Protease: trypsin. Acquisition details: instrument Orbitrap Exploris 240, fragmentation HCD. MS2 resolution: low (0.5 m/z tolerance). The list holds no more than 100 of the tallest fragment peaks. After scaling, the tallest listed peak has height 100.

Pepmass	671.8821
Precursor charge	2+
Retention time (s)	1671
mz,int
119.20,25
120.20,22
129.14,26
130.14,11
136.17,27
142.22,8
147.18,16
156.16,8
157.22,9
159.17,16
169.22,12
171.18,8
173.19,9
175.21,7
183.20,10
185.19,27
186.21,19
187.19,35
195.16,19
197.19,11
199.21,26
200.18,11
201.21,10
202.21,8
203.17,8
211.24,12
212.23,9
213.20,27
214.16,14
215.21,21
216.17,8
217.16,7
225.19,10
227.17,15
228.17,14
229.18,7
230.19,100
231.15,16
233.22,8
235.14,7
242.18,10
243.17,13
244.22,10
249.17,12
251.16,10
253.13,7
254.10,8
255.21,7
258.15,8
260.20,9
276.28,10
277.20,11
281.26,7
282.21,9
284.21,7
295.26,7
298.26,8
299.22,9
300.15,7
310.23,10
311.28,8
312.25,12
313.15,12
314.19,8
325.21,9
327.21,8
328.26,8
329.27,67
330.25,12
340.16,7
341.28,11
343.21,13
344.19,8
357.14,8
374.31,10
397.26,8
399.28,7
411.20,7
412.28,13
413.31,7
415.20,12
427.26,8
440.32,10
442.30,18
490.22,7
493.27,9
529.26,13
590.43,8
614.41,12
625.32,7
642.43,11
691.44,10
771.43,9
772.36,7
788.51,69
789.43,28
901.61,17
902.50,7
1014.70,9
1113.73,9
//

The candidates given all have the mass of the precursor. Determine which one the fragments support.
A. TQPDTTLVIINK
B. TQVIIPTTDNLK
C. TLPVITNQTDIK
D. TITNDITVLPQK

Pick B, TQVIIPTTDNLK. Matches among the b and y ions: 7 for A, 12 for B, 6 for C and 4 for D.

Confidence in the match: 99%
Peak identities: 230.19 is b(2), 788.51 is y(7), 329.27 is b(3), 789.43 is y(7) isotope, 213.20 is b(2)-NH3, 129.14 is y(1)-H2O, 442.30 is b(4), 901.61 is y(8), 147.18 is y(1), 312.25 is b(3)-NH3, 374.31 is y(3), 691.44 is y(6), 260.20 is y(2), 771.43 is y(7)-NH3, 1014.70 is y(9), 1113.73 is y(10), 590.43 is y(5), 902.50 is y(8) isotope